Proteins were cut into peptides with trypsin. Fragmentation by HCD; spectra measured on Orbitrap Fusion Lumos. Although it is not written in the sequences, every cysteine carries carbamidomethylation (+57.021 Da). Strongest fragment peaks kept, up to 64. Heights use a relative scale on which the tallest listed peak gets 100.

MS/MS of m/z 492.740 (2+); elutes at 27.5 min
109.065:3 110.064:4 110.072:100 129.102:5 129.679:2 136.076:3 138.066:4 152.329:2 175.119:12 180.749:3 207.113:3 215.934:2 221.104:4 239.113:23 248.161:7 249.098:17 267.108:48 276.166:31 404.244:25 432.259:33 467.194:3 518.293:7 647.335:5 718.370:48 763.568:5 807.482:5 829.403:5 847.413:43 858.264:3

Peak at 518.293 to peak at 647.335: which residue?
Gap 129.042: glutamate (E), residue mass 129.043.

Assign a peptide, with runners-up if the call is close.
HEAEIETR
How sure: 99%
Other possibilities: none found

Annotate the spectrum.
y1 175.119 | y2 276.166 | y4 518.293 | y5 647.335 | y6 718.370 | y7 847.413 | b2 267.108 | y7-18 829.403 | b2-18 249.098 | a2 239.113 | H immonium 110.072

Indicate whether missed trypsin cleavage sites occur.
Missed cleavages: none.

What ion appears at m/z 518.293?
For m/z 518.293, the assignment is y4: the last 4 residues (IETR), charge 1+.

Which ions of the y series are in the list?
y1, y2, y4, y5, y6 and y7.